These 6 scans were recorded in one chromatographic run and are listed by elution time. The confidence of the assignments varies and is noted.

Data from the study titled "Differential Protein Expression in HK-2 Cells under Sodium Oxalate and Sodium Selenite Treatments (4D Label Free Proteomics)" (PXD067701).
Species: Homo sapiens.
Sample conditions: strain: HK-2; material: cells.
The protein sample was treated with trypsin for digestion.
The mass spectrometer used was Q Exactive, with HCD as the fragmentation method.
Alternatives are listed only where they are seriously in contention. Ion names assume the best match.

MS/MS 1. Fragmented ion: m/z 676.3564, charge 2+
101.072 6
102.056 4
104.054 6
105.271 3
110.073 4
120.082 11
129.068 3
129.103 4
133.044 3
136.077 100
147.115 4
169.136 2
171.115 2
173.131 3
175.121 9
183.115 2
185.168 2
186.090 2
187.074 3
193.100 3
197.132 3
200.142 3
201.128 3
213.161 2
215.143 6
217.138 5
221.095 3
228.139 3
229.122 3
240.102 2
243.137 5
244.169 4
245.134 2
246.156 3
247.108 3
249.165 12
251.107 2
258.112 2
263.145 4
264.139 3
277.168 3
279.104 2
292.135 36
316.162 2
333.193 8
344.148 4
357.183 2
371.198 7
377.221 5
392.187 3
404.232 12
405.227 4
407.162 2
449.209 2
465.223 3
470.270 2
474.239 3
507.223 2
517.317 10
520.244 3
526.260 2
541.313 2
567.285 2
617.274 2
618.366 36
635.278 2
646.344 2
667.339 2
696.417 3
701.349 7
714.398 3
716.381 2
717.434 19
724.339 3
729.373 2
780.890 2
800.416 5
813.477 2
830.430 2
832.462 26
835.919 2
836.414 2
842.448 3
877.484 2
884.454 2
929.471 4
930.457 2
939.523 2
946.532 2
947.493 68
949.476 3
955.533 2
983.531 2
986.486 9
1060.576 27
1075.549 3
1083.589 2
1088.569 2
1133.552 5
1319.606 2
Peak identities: 175.121 y1 +R | 377.221 y3 +TT | 618.366 y5 +QL | 717.434 y6 +V | 832.462 y7 +D | 357.183 b3 +QDL | 520.244 b4 +Y | 635.278 b5 +D | 617.274 b5-H2O | 101.072 a1 | 392.187 int DLY | 136.077 Imm-Y
Top candidate: QDLYDVQLTTR (0.50) or QDLYVDQLTTR (0.20)
Probably mixed in: IEQVIGAGEFGEVC(cam)SGHLK (3+), giving 147.115 y1 | 243.137 b2 | 371.198 b3 | 470.270 b4 | 541.313 y5 | 701.349 y6 | 800.416 y7 | 986.486 y9 | 1133.552 y10

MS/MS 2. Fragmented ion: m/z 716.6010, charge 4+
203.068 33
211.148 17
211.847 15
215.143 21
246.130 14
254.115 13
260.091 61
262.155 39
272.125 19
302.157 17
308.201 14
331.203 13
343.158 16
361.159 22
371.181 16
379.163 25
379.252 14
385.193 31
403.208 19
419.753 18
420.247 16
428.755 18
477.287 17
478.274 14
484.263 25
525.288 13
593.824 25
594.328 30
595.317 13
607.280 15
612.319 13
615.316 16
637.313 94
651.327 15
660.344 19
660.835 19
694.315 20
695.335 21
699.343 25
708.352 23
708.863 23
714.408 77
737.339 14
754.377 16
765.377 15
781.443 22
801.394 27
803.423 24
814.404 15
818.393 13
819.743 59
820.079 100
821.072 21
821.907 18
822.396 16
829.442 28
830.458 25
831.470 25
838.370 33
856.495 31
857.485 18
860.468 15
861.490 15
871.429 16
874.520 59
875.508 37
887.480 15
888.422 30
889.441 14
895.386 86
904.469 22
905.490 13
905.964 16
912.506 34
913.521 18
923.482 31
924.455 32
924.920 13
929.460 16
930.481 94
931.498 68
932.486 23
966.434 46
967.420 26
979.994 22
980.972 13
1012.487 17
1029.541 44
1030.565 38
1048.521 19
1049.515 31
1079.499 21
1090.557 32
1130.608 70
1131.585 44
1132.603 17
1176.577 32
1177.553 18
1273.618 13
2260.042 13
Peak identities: 912.506 y8 | 525.288 y9++ +H | 593.824 y10++ +H | 651.327 y11++ +D | 979.994 y17++ | 1048.521 y18++ +H | 699.343 y18+++ | 819.743 y21+++ +PTY | 203.068 b2 +SD | 260.091 b3 +G | 594.328 y5-NH3 | 967.420 b17-H2O++ | 820.079 y21+++ iso1
Top candidate: SDGFPTYHLAC(cam)VVDDHHMGISHVLR (0.90)
Formula: C125H187N37O37S2 | Calculated mass: 2862.3330 Da

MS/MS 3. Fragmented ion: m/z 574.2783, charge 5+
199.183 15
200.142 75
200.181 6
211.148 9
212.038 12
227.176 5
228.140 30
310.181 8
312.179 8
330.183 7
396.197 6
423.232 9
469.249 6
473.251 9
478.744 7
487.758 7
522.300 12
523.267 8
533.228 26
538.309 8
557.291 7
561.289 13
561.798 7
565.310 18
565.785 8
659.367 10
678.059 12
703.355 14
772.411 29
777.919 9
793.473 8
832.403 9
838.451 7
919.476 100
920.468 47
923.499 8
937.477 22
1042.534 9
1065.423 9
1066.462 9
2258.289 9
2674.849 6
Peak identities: 522.300 y4 | 659.367 y5 +H | 330.183 y5++ | 423.232 y6++ +W | 487.758 y7++ +E | 561.289 y8++ +F | 1065.423 b9 | 533.228 b9++ | 478.744 y7-H2O++
Top candidate: DPTDHYHAQPLEDNLFEWHFTVR (0.60)

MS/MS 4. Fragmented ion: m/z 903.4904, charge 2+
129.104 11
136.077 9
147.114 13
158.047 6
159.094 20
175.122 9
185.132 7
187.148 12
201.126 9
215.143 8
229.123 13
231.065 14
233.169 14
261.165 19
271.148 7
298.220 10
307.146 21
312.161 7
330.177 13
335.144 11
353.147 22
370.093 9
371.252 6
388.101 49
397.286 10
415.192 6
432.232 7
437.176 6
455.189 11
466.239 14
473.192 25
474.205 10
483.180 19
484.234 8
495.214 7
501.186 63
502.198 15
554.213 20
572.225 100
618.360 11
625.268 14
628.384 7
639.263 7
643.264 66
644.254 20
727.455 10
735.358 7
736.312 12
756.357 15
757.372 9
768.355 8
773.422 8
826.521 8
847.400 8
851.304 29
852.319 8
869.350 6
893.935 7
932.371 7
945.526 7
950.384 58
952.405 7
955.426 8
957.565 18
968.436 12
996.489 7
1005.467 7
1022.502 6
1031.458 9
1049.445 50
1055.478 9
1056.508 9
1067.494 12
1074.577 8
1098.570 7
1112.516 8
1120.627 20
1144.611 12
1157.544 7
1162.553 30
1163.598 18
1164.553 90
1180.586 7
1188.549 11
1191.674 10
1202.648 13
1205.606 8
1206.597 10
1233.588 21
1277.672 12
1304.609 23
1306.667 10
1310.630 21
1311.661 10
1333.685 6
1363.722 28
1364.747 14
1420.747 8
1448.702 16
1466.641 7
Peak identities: 175.122 y1 +R | 628.384 y6 | 727.455 y7 +V | 826.521 y8 +V | 957.565 y9 +M | 1120.627 y10 +Y | 1191.674 y11 +A | 1363.722 y13 +GD | 229.123 b2 +VE | 312.161 b3-H2O | 1304.609 b13-H2O | 201.126 a2 | 136.077 Imm-Y
Top candidate: VETIGDAYMVVSGLPVR (0.90)
Formula: C80H132N20O25S | Calculated mass: 1804.9393 Da

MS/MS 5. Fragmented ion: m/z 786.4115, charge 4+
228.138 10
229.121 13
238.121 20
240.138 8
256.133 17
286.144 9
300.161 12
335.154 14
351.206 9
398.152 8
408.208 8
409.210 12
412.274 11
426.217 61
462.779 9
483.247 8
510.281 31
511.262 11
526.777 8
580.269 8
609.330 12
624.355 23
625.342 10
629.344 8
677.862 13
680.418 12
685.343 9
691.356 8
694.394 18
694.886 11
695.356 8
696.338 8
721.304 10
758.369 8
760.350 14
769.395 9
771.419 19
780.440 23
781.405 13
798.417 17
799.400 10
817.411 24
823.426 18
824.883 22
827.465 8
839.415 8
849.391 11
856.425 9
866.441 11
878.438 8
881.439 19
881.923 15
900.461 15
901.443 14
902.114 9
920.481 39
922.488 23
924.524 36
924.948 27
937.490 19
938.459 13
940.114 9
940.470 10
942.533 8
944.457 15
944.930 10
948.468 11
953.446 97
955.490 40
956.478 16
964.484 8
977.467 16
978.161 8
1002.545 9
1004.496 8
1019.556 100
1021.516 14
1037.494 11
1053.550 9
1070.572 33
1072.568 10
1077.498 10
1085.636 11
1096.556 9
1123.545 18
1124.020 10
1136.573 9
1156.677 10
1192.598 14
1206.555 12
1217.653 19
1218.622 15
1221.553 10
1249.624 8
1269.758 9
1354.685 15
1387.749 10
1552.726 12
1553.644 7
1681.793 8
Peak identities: 412.274 y3 +HKK | 624.355 y5 +PD | 900.461 y7 +EF | 1070.572 y9 +GL | 1217.653 y10 +F | 609.330 y10++ | 1552.726 y13 +GDY | 1681.793 y14 +E | 1004.496 y17++ +NLV | 901.443 y23+++ | 977.467 y25+++ +LD | 771.419 b7 | 1249.624 b11 | 1053.550 y9-NH3 | 526.777 y9-H2O++ | 881.923 y15-H2O++ | 938.459 y16-H2O++
Top candidate: VLLDAVC(cam)NHLNLVEGDYFGLEFPDHKK (0.90)
Formula: C143H216N36O42S | Calculated mass: 3141.5594 Da

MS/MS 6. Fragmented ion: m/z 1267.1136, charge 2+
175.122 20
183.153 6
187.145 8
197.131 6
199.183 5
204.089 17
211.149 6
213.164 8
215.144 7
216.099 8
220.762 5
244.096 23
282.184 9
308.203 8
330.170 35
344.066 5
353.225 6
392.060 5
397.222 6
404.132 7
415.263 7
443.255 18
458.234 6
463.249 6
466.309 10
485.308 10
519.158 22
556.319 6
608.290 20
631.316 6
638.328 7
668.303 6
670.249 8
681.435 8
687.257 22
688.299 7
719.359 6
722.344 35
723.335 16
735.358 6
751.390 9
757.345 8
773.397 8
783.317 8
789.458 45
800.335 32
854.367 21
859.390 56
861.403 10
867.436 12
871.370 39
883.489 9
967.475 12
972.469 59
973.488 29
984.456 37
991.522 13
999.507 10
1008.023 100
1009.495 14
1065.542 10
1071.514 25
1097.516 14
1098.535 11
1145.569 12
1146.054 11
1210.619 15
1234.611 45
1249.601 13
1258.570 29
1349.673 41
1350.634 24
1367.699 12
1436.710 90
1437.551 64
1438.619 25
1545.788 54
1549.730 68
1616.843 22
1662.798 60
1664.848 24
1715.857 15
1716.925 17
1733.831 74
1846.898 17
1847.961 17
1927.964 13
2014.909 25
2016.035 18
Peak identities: 175.122 y1 +R | 608.290 y5 | 722.344 y6 +N | 859.390 y7 +H | 972.469 y8 +L | 1234.611 y10 +YV | 1549.730 y13 +LSD | 1662.798 y14 +L | 1733.831 y15 +A | 867.436 y15++ | 1008.023 y18++ +PAL | 1065.542 y19++ +D | 1145.569 y20++ +C(cam) | 244.096 b2 +NE | 404.132 b3 +C(cam) | 519.158 b4 +D | 687.257 b6 +PA | 800.335 b7 +L | 871.370 b8 +A | 984.456 b9 +L | 1097.516 b10 +L | 1715.857 y15-H2O | 999.507 y18-NH3++ | 783.317 b7-NH3 | 216.099 a2 | 1258.570 precursor-NH3++ | 213.164 int VL | 282.184 int PAL | 466.309 int PALAL
Top candidate: NEC(cam)DPALALLSDYVLHNSNTMR (0.99)
Formula: C106H169N31O37S2 | Calculated mass: 2532.1737 Da